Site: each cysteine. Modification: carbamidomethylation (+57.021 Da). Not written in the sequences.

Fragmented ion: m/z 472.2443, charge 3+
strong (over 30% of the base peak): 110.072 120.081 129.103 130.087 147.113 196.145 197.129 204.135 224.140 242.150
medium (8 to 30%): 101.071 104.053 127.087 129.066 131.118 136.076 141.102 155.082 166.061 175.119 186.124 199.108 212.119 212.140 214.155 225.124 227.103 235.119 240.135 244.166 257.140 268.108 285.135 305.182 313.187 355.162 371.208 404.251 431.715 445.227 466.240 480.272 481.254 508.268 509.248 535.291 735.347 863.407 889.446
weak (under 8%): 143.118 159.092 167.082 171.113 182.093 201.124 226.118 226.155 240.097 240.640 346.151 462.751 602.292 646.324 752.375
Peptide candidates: {"QLFHPEQMVTGK": 0.99}
Modifications: none; Formula: C63H99N17O18S; Calculated monoisotopic mass: 1413.7075 Da; Precursor mass error: +2.5 ppm; Backbone bonds with an ion: 8 of 11; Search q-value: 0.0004; Organism: Brugia malayi; Residues the ladder does not order: Q1-L2, F3-H4, P5-E6
Annotated peaks:
101.071: a1
104.053: imm M
110.072: imm H
120.081: imm F
129.103: y1-18
130.087: y1-17
147.113: y1
186.124: y2-18
199.108: int(PE-28)
201.124: int(VT)
204.135: y2
214.155: a2
224.140: b2-18
225.124: b2-17
227.103: int(PE)
235.119: int(HP)
242.150: b2
257.140: int(FH-28)
285.135: int(FH)
305.182: y3
355.162: int(PEQ)
371.208: b3-18
404.251: y4
431.715: b7-18(2+)
445.227: y8(2+)
466.240: precursor-18(3+)
508.268: b4-18
509.248: b4-17
535.291: y5
646.324: y6-17
735.347: b6-17
752.375: b6
863.407: b7-17
889.446: y8

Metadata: Source organism: Brugia malayi. Sample details: material: microfilariae; time: microfilariae; treatment: PNGase F deglycosylation in 18O water; extract: total tryptic peptides (no enrichment). Proteolysis: trypsin. MS2 spectra: HCD, acquired on Q Exactive.